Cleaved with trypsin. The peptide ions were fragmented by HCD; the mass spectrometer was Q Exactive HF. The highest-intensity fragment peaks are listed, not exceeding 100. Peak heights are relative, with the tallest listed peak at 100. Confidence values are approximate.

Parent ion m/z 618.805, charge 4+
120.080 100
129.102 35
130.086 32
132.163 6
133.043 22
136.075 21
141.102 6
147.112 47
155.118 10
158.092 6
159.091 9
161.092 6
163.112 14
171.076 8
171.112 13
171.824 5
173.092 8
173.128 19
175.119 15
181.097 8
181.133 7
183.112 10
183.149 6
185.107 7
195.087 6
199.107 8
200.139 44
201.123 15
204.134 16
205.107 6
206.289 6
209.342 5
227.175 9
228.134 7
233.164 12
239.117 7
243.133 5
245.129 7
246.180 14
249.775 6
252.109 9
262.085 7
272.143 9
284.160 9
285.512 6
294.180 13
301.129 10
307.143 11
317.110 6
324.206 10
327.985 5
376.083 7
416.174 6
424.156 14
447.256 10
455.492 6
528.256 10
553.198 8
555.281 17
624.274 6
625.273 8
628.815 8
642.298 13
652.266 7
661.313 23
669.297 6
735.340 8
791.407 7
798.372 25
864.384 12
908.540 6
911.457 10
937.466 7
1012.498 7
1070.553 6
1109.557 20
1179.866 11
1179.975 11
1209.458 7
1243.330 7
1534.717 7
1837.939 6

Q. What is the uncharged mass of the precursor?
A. 2471.191 Da. Working: subtract the proton mass 1.00728 from the m/z, then multiply by 4.

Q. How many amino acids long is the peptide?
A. Length: 21 residues.

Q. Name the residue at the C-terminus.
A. Lysine, i.e. K.

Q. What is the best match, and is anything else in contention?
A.
- NLYHNLC[Carbamidomethyl]TSLFPTIHGNDEVK, 0.99

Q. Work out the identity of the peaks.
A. 147.112: y1 | 246.180: y2 | 661.313: y6 | 798.372: y7 | 911.457: y8 | 1012.498: y9 | 1109.557: y10 | 555.281: y10++ | 628.815: y11++ | 228.134: b2 | 528.256: b4 | 642.298: b5 | 129.102: y1-H2O | 130.086: y1-NH3 | 625.273: b5-NH3 | 200.139: a2 | 171.112: int PT-CO | 173.128: int SL-CO | 181.097: int PT-H2O | 183.112: int SL-H2O | 195.087: int HG | 199.107: int PT | 201.123: int SL | 245.129: int FP | 252.109: int HN | 262.085: int C[Carbamidomethyl]T | 301.129: int YH | 424.156: int HGND | 120.080: immonium F | 133.043: immonium C(cam) | 136.075: immonium Y